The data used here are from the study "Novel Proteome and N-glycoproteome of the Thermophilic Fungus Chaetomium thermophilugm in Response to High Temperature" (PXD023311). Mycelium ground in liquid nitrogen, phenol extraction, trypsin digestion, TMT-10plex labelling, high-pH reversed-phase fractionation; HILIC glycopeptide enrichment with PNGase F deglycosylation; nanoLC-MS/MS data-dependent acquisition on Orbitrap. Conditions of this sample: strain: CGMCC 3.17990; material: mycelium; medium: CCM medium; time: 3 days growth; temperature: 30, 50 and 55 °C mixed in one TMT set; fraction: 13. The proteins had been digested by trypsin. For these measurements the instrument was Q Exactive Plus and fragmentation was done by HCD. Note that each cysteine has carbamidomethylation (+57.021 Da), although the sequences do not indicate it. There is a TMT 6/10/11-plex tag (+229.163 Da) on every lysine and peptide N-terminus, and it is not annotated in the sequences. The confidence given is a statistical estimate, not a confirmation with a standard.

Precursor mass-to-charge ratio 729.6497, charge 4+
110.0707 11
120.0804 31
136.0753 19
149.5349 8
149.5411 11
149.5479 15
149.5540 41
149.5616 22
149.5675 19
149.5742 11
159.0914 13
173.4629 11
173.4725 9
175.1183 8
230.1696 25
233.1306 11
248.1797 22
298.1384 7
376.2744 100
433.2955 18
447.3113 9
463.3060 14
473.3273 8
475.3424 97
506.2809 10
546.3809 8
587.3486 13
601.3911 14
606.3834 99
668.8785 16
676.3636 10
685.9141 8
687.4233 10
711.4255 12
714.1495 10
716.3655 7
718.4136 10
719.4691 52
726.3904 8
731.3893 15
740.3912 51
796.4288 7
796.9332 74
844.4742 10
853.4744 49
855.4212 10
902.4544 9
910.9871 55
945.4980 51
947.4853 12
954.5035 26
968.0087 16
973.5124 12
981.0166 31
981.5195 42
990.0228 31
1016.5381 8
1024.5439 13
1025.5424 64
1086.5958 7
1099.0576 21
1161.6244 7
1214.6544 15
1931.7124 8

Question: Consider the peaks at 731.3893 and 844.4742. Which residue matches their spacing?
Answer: The residue matching the gap of 113.0849 is leucine or isoleucine (L/I), residue mass 113.0841.

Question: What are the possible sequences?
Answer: EFPQLELQHQLIDSAAM(ox)IMVK (secure)

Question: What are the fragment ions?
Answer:
110.0707 H immonium
120.0804 F immonium
230.1696 intact tag
376.2744 y1
475.3424 y2
506.2809 b2
606.3834 y3
676.3636 b9++
719.4691 y4
731.3893 b4
740.3912 b10++
796.9332 b11++
844.4742 b5
853.4744 b12++
910.9871 b13++
945.4980 b14-H2O++
954.5035 b14++
973.5124 b6
981.0166 b15-H2O++
981.5195 b15-H2O++ M+1
990.0228 b15++
1016.5381 b16-H2O++
1025.5424 b16++
1086.5958 b7
1099.0576 b17++
1214.6544 b8

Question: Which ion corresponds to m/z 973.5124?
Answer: The m/z 973.5124 peak is b6, meaning the first 6 residues (EFPQLE), charge 1+.